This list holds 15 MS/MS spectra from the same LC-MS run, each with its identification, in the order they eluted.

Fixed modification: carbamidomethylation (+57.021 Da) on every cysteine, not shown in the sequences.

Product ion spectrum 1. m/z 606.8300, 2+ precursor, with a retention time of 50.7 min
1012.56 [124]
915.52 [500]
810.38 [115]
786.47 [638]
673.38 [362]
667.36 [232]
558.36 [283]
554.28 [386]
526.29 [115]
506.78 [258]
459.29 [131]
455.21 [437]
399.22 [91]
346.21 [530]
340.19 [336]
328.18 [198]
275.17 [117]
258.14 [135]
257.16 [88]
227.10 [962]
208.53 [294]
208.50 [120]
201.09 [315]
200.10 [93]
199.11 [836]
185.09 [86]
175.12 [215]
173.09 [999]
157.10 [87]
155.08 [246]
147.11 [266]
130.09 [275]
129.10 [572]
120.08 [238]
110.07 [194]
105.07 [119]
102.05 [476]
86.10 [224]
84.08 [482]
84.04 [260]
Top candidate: AEPELDVIAQK
Certainty: 0.99
Modifications: none | Bonds covered: 9 of 10 | From protein: Microtubule-associated protein (MAP2, A0ABI7YUH5)
Fragment ions:
1012.56 [124] "y9"
915.52 [500] "y8"
810.38 [115] "?"
786.47 [638] "y7"
673.38 [362] "y6"
667.36 [232] "?"
558.36 [283] "y5"
554.28 [386] "int(PELDV)"
526.29 [115] "?"
506.78 [258] "y9++"
459.29 [131] "y4"
455.21 [437] "int(PELD)"
399.22 [91] "int(DVIA)"
346.21 [530] "y3"
340.19 [336] "int(PEL)"
328.18 [198] "int(LDV)"
275.17 [117] "y2"
258.14 [135] "y2-NH3"
257.16 [88] "y2-H2O"
227.10 [962] "int(EP)"
208.53 [294] "?"
208.50 [120] "?"
201.09 [315] "b2"
200.10 [93] "int(AQ)"
199.11 [836] "int(EP-CO)"
185.09 [86] "?"
175.12 [215] "?"
173.09 [999] "a2"
157.10 [87] "?"
155.08 [246] "?"
147.11 [266] "y1"
130.09 [275] "y1-NH3"
129.10 [572] "y1-H2O"
120.08 [238] "?"
110.07 [194] "?"
105.07 [119] "?"
102.05 [476] "imm(E)"
86.10 [224] "imm(L/I)"
84.08 [482] "imm(K-NH3)"
84.04 [260] "imm(E-H2O)"

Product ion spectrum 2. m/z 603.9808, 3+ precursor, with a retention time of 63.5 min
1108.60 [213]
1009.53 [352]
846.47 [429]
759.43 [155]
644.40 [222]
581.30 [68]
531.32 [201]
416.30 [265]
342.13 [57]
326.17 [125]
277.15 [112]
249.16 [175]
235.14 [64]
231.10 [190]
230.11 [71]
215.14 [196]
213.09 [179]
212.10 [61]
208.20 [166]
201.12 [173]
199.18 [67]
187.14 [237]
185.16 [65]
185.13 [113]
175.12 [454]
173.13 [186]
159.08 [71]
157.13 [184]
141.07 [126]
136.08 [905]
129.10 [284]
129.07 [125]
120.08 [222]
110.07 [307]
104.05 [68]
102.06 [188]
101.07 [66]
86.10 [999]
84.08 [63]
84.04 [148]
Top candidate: AGTEETIVYSDIDLKR
Certainty: 0.99
Modifications: none | Bonds covered: 10 of 15 | From protein: Omega-amidase NIT2 (NIT2, A0ABI7X8I0)
Fragment ions:
1108.60 [213] "y9"
1009.53 [352] "y8"
846.47 [429] "y7"
759.43 [155] "y6"
644.40 [222] "y5"
581.30 [68] "?"
531.32 [201] "y4"
416.30 [265] "y3"
342.13 [57] "?"
326.17 [125] "?"
277.15 [112] "?"
249.16 [175] "?"
235.14 [64] "?"
231.10 [190] "int(TE)"
230.11 [71] "b3"
215.14 [196] "int(TI)"
213.09 [179] "int(TE-H2O)"
212.10 [61] "b3-H2O"
208.20 [166] "?"
201.12 [173] "?"
199.18 [67] "?"
187.14 [237] "int(TI-CO)"
185.16 [65] "?"
185.13 [113] "?"
175.12 [454] "y1"
173.13 [186] "?"
159.08 [71] "int(GT)"
157.13 [184] "?"
141.07 [126] "int(GT-H2O)"
136.08 [905] "imm(Y)"
129.10 [284] "?"
129.07 [125] "b2"
120.08 [222] "?"
110.07 [307] "?"
104.05 [68] "?"
102.06 [188] "imm(E)"
101.07 [66] "a2"
86.10 [999] "imm(L/I)"
84.08 [63] "imm(K-NH3)"
84.04 [148] "imm(E-H2O)"

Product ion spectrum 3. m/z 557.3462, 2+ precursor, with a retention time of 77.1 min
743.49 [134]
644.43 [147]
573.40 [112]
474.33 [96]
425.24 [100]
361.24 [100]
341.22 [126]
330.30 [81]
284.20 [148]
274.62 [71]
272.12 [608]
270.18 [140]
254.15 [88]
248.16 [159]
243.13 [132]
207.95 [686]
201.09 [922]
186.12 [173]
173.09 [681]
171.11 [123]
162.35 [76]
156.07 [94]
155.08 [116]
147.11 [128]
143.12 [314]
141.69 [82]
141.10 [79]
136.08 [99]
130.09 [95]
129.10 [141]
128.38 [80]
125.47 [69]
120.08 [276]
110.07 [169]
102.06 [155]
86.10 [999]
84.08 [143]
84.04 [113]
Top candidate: AEAVVAVLLTK
Certainty: 0.99
Modifications: none | Bonds covered: 9 of 10 | From protein: Fatty acid synthase (FASN, A0ABI7YDG3)
Fragment ions:
743.49 [134] "y7"
644.43 [147] "y6"
573.40 [112] "y5"
474.33 [96] "y4"
425.24 [100] "?"
361.24 [100] "y3"
341.22 [126] "int(AVVA)"
330.30 [81] "?"
284.20 [148] "int(AVL)"
274.62 [71] "?"
272.12 [608] "b3"
270.18 [140] "int(AVV)"
254.15 [88] "?"
248.16 [159] "y2"
243.13 [132] "?"
207.95 [686] "?"
201.09 [922] "b2"
186.12 [173] "?"
173.09 [681] "a2"
171.11 [123] "int(AV)"
162.35 [76] "?"
156.07 [94] "?"
155.08 [116] "?"
147.11 [128] "y1"
143.12 [314] "int(AV-CO)"
141.69 [82] "?"
141.10 [79] "?"
136.08 [99] "?"
130.09 [95] "y1-NH3"
129.10 [141] "y1-H2O"
128.38 [80] "?"
125.47 [69] "?"
120.08 [276] "?"
110.07 [169] "?"
102.06 [155] "imm(E)"
86.10 [999] "imm(L/I)"
84.08 [143] "imm(K-NH3)"
84.04 [113] "imm(E-H2O)"

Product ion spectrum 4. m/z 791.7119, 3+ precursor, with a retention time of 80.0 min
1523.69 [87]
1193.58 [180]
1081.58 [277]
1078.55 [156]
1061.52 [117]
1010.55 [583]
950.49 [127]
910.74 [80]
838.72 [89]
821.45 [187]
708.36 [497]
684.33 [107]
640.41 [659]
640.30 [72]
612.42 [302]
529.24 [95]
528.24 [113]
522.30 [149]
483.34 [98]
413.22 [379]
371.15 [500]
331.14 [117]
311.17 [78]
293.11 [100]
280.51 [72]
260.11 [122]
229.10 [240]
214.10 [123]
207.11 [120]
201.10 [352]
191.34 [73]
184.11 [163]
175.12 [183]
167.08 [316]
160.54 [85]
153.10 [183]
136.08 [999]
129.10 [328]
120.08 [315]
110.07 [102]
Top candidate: QMAYENLSDKDQELGEYLAR
Certainty: 0.90
Modifications: none | Bonds covered: 9 of 19 | From protein: Secretogranin-2 (SCG2, A0ABI7XXW6)
Fragment ions:
1523.69 [87] "?"
1193.58 [180] "y10"
1081.58 [277] "?"
1078.55 [156] "y9"
1061.52 [117] "y9-NH3"
1010.55 [583] "?"
950.49 [127] "y8"
910.74 [80] "?"
838.72 [89] "?"
821.45 [187] "y7"
708.36 [497] "y6"
684.33 [107] "?"
640.41 [659] "?"
640.30 [72] "?"
612.42 [302] "?"
529.24 [95] "?"
528.24 [113] "?"
522.30 [149] "y4"
483.34 [98] "?"
413.22 [379] "?"
371.15 [500] "?"
331.14 [117] "b3"
311.17 [78] "?"
293.11 [100] "?"
280.51 [72] "?"
260.11 [122] "b2"
229.10 [240] "?"
214.10 [123] "?"
207.11 [120] "?"
201.10 [352] "?"
191.34 [73] "?"
184.11 [163] "?"
175.12 [183] "y1"
167.08 [316] "?"
160.54 [85] "?"
153.10 [183] "?"
136.08 [999] "imm(Y)"
129.10 [328] "?"
120.08 [315] "?"
110.07 [102] "?"

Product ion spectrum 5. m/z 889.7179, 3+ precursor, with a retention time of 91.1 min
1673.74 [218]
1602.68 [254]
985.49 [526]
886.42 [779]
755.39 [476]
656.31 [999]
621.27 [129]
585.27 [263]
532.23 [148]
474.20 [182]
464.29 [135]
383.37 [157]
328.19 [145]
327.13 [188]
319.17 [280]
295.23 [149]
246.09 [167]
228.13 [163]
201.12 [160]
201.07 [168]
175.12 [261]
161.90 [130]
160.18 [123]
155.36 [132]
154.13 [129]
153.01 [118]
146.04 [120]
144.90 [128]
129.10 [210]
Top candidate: MNQPDNFFAGGEDCVVMVAHESGR
Certainty: 0.90
Modifications: only the fixed ones | Bonds covered: 10 of 23 | From protein: Neurocan (NCAN, A0ABI8A9A3)
Fragment ions:
1673.74 [218] "y16"
1602.68 [254] "y15"
985.49 [526] "y9"
886.42 [779] "y8"
755.39 [476] "y7"
656.31 [999] "y6"
621.27 [129] "?"
585.27 [263] "y5"
532.23 [148] "?"
474.20 [182] "?"
464.29 [135] "?"
383.37 [157] "?"
328.19 [145] "?"
327.13 [188] "int(PDN)"
319.17 [280] "y3"
295.23 [149] "?"
246.09 [167] "b2"
228.13 [163] "?"
201.12 [160] "?"
201.07 [168] "?"
175.12 [261] "y1"
161.90 [130] "?"
160.18 [123] "?"
155.36 [132] "?"
154.13 [129] "?"
153.01 [118] "?"
146.04 [120] "?"
144.90 [128] "?"
129.10 [210] "?"

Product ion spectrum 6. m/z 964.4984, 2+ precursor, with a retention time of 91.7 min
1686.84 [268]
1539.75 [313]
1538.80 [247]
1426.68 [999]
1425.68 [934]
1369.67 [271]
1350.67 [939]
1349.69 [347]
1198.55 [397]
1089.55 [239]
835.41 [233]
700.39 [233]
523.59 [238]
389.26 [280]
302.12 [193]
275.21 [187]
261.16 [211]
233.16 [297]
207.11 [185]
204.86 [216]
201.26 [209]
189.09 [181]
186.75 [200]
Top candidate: IFKNFTCTHNYILEK
Certainty: 0.90
Modifications: only the fixed ones | Bonds covered: 5 of 14 | From protein: unspecific monooxygenase (CYP2C41v1, A0A348AW17)
Fragment ions:
1686.84 [268] "?"
1539.75 [313] "b12"
1538.80 [247] "?"
1426.68 [999] "b11"
1425.68 [934] "y11"
1369.67 [271] "?"
1350.67 [939] "?"
1349.69 [347] "?"
1198.55 [397] "?"
1089.55 [239] "?"
835.41 [233] "?"
700.39 [233] "?"
523.59 [238] "?"
389.26 [280] "b3"
302.12 [193] "?"
275.21 [187] "?"
261.16 [211] "b2"
233.16 [297] "a2"
207.11 [185] "?"
204.86 [216] "?"
201.26 [209] "?"
189.09 [181] "?"
186.75 [200] "?"

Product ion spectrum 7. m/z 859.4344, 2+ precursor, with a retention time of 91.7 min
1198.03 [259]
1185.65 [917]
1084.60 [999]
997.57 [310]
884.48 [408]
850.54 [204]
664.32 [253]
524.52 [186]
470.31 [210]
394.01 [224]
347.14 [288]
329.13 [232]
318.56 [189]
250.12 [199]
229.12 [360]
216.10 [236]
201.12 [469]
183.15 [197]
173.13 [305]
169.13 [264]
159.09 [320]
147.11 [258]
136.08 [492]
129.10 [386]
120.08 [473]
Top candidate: QSMWTSIISSHLATR
Certainty: 0.90
Modifications: none | Bonds covered: 6 of 14 | From protein: Dihydropteridine reductase (QDPR, A0ABI7Z0V0)
Fragment ions:
1198.03 [259] "?"
1185.65 [917] "y11"
1084.60 [999] "y10"
997.57 [310] "y9"
884.48 [408] "y8"
850.54 [204] "?"
664.32 [253] "?"
524.52 [186] "?"
470.31 [210] "?"
394.01 [224] "?"
347.14 [288] "b3"
329.13 [232] "b3-H2O"
318.56 [189] "?"
250.12 [199] "?"
229.12 [360] "?"
216.10 [236] "b2"
201.12 [469] "int(SI)"
183.15 [197] "?"
173.13 [305] "int(SI-CO)"
169.13 [264] "?"
159.09 [320] "imm(W)"
147.11 [258] "?"
136.08 [492] "?"
129.10 [386] "?"
120.08 [473] "?"

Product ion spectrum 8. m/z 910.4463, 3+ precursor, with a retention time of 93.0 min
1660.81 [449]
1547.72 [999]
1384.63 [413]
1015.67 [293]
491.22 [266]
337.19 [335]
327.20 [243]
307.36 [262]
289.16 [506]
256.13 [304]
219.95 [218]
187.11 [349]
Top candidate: VSSSPAPAVSWLYHNEEVTAISDNR
Certainty: 0.90
Modifications: none | Bonds covered: 6 of 24 | From protein: Neural cell adhesion molecule 2 (NCAM2, A0ABI7WEP8)
Fragment ions:
1660.81 [449] "y14"
1547.72 [999] "y13"
1384.63 [413] "y12"
1015.67 [293] "?"
491.22 [266] "y4"
337.19 [335] "int(PAPA)"
327.20 [243] "?"
307.36 [262] "?"
289.16 [506] "y2"
256.13 [304] "b3-H2O"
219.95 [218] "?"
187.11 [349] "b2"

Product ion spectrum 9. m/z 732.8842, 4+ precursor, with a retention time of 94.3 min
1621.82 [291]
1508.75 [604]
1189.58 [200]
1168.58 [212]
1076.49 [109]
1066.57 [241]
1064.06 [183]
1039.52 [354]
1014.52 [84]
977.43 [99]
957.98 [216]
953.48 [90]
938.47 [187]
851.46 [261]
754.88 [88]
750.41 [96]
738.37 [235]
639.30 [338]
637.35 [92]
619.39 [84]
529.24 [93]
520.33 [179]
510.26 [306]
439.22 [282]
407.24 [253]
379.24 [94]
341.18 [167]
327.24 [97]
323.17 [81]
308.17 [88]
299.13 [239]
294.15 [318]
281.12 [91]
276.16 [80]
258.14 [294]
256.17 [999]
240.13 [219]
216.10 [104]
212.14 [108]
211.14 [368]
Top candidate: AALVGGTTMVIGHVLPDKETSLVEAYEK
Certainty: 0.99
Modifications: none | Bonds covered: 15 of 27 | From protein: Amidohydrolase-related domain-containing protein (DPYSL5, A0ABI7XGR0)
Fragment ions:
1621.82 [291] "y14"
1508.75 [604] "y13"
1189.58 [200] "?"
1168.58 [212] "y10"
1076.49 [109] "?"
1066.57 [241] "?"
1064.06 [183] "y19++"
1039.52 [354] "y9"
1014.52 [84] "y18++"
977.43 [99] "?"
957.98 [216] "y17++"
953.48 [90] "?"
938.47 [187] "y8"
851.46 [261] "y7"
754.88 [88] "y13++"
750.41 [96] "b16-H2O++"
738.37 [235] "y6"
639.30 [338] "y5"
637.35 [92] "?"
619.39 [84] "?"
529.24 [93] "?"
520.33 [179] "?"
510.26 [306] "y4"
439.22 [282] "y3"
407.24 [253] "int(VIGH)"
379.24 [94] "?"
341.18 [167] "int(PDK)"
327.24 [97] "?"
323.17 [81] "?"
308.17 [88] "int(IGH)"
299.13 [239] "?"
294.15 [318] "int(GHV)"
281.12 [91] "?"
276.16 [80] "y2"
258.14 [294] "y2-H2O"
256.17 [999] "b3"
240.13 [219] "?"
216.10 [104] "int(GGT)"
212.14 [108] "?"
211.14 [368] "int(LP)"

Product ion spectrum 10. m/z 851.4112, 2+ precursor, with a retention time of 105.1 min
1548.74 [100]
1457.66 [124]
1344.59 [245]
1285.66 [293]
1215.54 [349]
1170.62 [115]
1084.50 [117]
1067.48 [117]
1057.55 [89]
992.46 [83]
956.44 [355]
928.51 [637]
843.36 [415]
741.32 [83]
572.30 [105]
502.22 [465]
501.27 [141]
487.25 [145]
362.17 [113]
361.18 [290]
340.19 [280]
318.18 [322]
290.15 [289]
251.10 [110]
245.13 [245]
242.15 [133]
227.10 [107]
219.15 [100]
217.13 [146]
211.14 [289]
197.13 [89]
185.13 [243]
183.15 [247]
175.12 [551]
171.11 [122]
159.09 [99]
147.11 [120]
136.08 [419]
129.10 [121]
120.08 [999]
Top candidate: FPLEMQIYGFDADR
Certainty: 0.99
Modifications: none | Bonds covered: 9 of 13 | From protein: protein-tyrosine-phosphatase (PTPRZ1, A0ABI7W2L8)
Fragment ions:
1548.74 [100] "?"
1457.66 [124] "y12"
1344.59 [245] "y11"
1285.66 [293] "?"
1215.54 [349] "y10"
1170.62 [115] "?"
1084.50 [117] "y9"
1067.48 [117] "y9-NH3"
1057.55 [89] "?"
992.46 [83] "?"
956.44 [355] "y8"
928.51 [637] "?"
843.36 [415] "y7"
741.32 [83] "?"
572.30 [105] "?"
502.22 [465] "?"
501.27 [141] "?"
487.25 [145] "b4"
362.17 [113] "?"
361.18 [290] "y3"
340.19 [280] "?"
318.18 [322] "?"
290.15 [289] "y2"
251.10 [110] "?"
245.13 [245] "b2"
242.15 [133] "int(QI)"
227.10 [107] "?"
219.15 [100] "?"
217.13 [146] "a2"
211.14 [289] "int(PL)"
197.13 [89] "?"
185.13 [243] "?"
183.15 [247] "int(PL-CO)"
175.12 [551] "y1"
171.11 [122] "?"
159.09 [99] "?"
147.11 [120] "?"
136.08 [419] "imm(Y)"
129.10 [121] "?"
120.08 [999] "imm(F)"

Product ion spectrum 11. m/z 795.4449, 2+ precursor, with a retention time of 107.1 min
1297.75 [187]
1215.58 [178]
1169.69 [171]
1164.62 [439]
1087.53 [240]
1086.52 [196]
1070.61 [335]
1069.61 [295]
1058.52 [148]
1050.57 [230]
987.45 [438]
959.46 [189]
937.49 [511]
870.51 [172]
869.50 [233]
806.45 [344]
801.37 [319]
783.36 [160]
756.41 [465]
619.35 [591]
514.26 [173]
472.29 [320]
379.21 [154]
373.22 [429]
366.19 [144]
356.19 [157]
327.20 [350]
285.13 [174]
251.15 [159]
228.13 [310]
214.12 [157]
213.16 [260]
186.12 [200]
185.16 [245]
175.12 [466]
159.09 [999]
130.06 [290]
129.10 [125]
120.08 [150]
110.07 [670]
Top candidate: VLNVNLMGTFNVIR
Certainty: 0.99
Modifications: none | Bonds covered: 7 of 13 | From protein: Ketoreductase domain-containing protein (HSD17B10, A0ABI7W894)
Fragment ions:
1297.75 [187] "?"
1215.58 [178] "?"
1169.69 [171] "?"
1164.62 [439] "y10"
1087.53 [240] "?"
1086.52 [196] "?"
1070.61 [335] "?"
1069.61 [295] "?"
1058.52 [148] "?"
1050.57 [230] "y9"
987.45 [438] "?"
959.46 [189] "?"
937.49 [511] "y8"
870.51 [172] "?"
869.50 [233] "?"
806.45 [344] "y7"
801.37 [319] "?"
783.36 [160] "?"
756.41 [465] "?"
619.35 [591] "?"
514.26 [173] "?"
472.29 [320] "?"
379.21 [154] "?"
373.22 [429] "?"
366.19 [144] "?"
356.19 [157] "?"
327.20 [350] "b3"
285.13 [174] "?"
251.15 [159] "?"
228.13 [310] "?"
214.12 [157] "?"
213.16 [260] "b2"
186.12 [200] "?"
185.16 [245] "a2"
175.12 [466] "y1"
159.09 [999] "?"
130.06 [290] "?"
129.10 [125] "?"
120.08 [150] "imm(F)"
110.07 [670] "?"
Probable co-eluting peptide: LREDEGTWVQVSLLHFVPTR, charge 3, m/z 794.74; its peaks: y3 373.22, y4 472.29, b4 514.26, y5 619.35, y6 756.41, b7 801.37, y7 869.50, b8 987.45, y9 1069.61, b9 1086.52

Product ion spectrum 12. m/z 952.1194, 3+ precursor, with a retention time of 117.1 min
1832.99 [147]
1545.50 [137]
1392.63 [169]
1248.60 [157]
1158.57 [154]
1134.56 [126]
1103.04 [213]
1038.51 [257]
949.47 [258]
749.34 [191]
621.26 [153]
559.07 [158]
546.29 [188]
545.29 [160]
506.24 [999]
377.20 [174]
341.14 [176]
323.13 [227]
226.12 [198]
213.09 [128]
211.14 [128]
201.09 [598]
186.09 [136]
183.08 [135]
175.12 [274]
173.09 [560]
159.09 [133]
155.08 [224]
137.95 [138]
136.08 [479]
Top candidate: EAASYQEALTRLEEEGQSLKDEMAR
Certainty: 0.90
Modifications: none | Bonds covered: 11 of 24 | From protein: Glial fibrillary acidic protein (GFAP, A0ABI7WV05)
Fragment ions:
1832.99 [147] "?"
1545.50 [137] "?"
1392.63 [169] "y12"
1248.60 [157] "y21++"
1158.57 [154] "y20-NH3++"
1134.56 [126] "y10"
1103.04 [213] "y19++"
1038.51 [257] "y18++"
949.47 [258] "y8"
749.34 [191] "?"
621.26 [153] "y5"
559.07 [158] "?"
546.29 [188] "?"
545.29 [160] "?"
506.24 [999] "y4"
377.20 [174] "y3"
341.14 [176] "b4-H2O"
323.13 [227] "?"
226.12 [198] "?"
213.09 [128] "?"
211.14 [128] "?"
201.09 [598] "b2"
186.09 [136] "int(GQ)"
183.08 [135] "b2-H2O"
175.12 [274] "y1"
173.09 [560] "a2"
159.09 [133] "?"
155.08 [224] "?"
137.95 [138] "?"
136.08 [479] "imm(Y)"

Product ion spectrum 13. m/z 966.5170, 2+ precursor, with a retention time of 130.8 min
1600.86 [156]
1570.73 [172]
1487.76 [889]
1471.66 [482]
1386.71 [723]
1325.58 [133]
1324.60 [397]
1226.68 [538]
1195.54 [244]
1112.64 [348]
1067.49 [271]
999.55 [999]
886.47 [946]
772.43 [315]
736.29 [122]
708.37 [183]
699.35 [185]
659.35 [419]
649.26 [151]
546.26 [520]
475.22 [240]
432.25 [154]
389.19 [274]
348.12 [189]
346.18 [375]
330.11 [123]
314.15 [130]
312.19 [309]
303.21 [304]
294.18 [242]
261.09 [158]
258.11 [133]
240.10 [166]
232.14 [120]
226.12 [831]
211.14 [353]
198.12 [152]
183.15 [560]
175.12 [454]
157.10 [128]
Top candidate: FSPLTCNLINLLAENGR
Certainty: 0.90
Modifications: only the fixed ones | Bonds covered: 14 of 16 | From protein: ATP synthase peripheral stalk subunit OSCP, mitochondrial (ATP5PO, A0ABI7YNG7)
Fragment ions:
1600.86 [156] "y14"
1570.73 [172] "?"
1487.76 [889] "y13"
1471.66 [482] "?"
1386.71 [723] "y12"
1325.58 [133] "?"
1324.60 [397] "?"
1226.68 [538] "y11"
1195.54 [244] "?"
1112.64 [348] "y10"
1067.49 [271] "?"
999.55 [999] "y9"
886.47 [946] "y8"
772.43 [315] "y7"
736.29 [122] "?"
708.37 [183] "?"
699.35 [185] "int(PLTCNL)"
659.35 [419] "y6"
649.26 [151] "?"
546.26 [520] "y5"
475.22 [240] "y4"
432.25 [154] "?"
389.19 [274] "?"
348.12 [189] "?"
346.18 [375] "y3"
330.11 [123] "?"
314.15 [130] "b3-H2O"
312.19 [309] "int(PLT)"
303.21 [304] "?"
294.18 [242] "int(PLT-H2O)"
261.09 [158] "?"
258.11 [133] "?"
240.10 [166] "?"
232.14 [120] "y2"
226.12 [831] "?"
211.14 [353] "int(PL)"
198.12 [152] "?"
183.15 [560] "int(PL-CO)"
175.12 [454] "y1"
157.10 [128] "?"

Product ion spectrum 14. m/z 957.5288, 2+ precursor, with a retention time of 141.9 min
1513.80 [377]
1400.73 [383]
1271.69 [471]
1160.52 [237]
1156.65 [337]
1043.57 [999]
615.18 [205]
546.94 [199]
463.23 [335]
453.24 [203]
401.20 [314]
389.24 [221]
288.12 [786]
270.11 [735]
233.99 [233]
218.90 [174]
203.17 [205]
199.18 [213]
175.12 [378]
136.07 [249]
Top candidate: DTALLEDLGQASGLLLER
Certainty: 0.90
Modifications: none | Bonds covered: 7 of 17 | From protein: Methyltransferase-like 26 (METTL26, A0ABI7WLE2)
Fragment ions:
1513.80 [377] "y14"
1400.73 [383] "y13"
1271.69 [471] "y12"
1160.52 [237] "?"
1156.65 [337] "y11"
1043.57 [999] "y10"
615.18 [205] "?"
546.94 [199] "?"
463.23 [335] "?"
453.24 [203] "?"
401.20 [314] "b4"
389.24 [221] "?"
288.12 [786] "b3"
270.11 [735] "b3-H2O"
233.99 [233] "?"
218.90 [174] "?"
203.17 [205] "?"
199.18 [213] "?"
175.12 [378] "y1"
136.07 [249] "?"

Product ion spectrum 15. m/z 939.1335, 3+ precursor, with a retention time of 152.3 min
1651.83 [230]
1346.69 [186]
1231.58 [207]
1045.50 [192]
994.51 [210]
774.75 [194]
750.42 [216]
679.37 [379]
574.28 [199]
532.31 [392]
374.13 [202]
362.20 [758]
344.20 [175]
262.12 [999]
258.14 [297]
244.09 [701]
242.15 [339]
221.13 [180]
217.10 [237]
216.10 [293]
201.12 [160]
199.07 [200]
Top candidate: FNENITFGQLGTFTHNMLAFGLSQK
Certainty: 0.90
Modifications: none | Bonds covered: 7 of 24 | From protein: SBF1/SBF2 domain-containing protein (KIAA0513, A0ABI7WIA7)
Fragment ions:
1651.83 [230] "y15"
1346.69 [186] "y12"
1231.58 [207] "?"
1045.50 [192] "?"
994.51 [210] "?"
774.75 [194] "?"
750.42 [216] "y7"
679.37 [379] "y6"
574.28 [199] "?"
532.31 [392] "y5"
374.13 [202] "b3-NH3"
362.20 [758] "y3"
344.20 [175] "y3-H2O"
262.12 [999] "b2"
258.14 [297] "y2-NH3"
244.09 [701] "int(NE)"
242.15 [339] "int(QL)"
221.13 [180] "?"
217.10 [237] "?"
216.10 [293] "int(SQ)"
201.12 [160] "int(LS)"
199.07 [200] "?"

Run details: The sample analysed here came from Felis catus. Resource study building a PeptideAtlas of the domestic cat proteome from immortalized feline cell lines, several tissues and serum using DDA proteomics. Tissues come from a single healthy cat, acquired as technical replicate runs; the aim is identification coverage, not comparison between groups. Tissue homogenized in 8 M urea, reduced (TCEP), alkylated (iodoacetamide), trypsin digested, C18 cleaned; nanoLC DDA on Q Exactive HF, mostly 4 h gradients, three replicate runs per tissue. Experimental condition: material: brain tissue; health: healthy. Protease used: trypsin. Instrument used: Q Exactive HF. Fragmentation used: HCD.